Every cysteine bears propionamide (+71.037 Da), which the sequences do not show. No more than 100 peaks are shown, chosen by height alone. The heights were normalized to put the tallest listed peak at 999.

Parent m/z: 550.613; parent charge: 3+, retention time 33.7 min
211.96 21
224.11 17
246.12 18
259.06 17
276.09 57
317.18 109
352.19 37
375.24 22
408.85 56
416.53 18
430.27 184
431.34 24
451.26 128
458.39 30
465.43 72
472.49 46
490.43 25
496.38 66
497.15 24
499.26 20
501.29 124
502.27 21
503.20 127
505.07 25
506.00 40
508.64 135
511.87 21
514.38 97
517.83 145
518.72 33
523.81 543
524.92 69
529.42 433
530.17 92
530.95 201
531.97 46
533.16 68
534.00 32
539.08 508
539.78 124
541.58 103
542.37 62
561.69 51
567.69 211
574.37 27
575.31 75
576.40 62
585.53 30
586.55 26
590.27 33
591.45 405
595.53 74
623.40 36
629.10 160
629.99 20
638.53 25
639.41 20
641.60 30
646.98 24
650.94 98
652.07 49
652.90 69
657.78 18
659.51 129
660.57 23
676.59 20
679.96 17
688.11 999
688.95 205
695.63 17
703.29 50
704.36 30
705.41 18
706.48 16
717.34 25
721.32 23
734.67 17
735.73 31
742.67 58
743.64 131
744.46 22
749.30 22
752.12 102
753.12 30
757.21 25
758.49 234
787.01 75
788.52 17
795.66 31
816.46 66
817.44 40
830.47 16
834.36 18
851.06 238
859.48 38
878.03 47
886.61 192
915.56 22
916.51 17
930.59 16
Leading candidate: M(ox)QGQEMILKAEVEK
How sure: confident, 98%
Competing matches: none close
Monoisotopic mass: 1648.8164 Da
Backbone bonds with an ion: 7 of 13
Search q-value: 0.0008
Neutral mass: 1648.817 Da
Order not fixed by the main ion series: Q2-G3, Q4-E5, L8-K9, A10-E11, V12-K14
Annotated peaks:
y3 +VEK	375.24
y5 +AE	575.31
y7 +LK	816.46
y9++ +MI	530.95
y11++ +QE	659.51
y13++ +QG	752.12
b5	590.27
b6 +M	721.32
b7 +I	834.36
b9-H2O++	529.42
y12++ or b12++	688.11
y7 iso1	817.44

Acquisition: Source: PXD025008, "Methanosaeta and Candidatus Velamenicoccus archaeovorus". Recorded for this sample: run type: fraction series; organism: Methanosaeta and Candidatus Velamenicoccus archaeovorus (enrichment culture); material: cells; medium: methanogenic medium with limonene as carbon source; extract: 10 000 S pellet (10kS cells); fraction: gel slice 10. Protease used: trypsin. Tandem mass spectra were obtained on LTQ Orbitrap Velos by means of CID fragmentation. Fragments were measured at unit resolution, so match them within 0.5 m/z.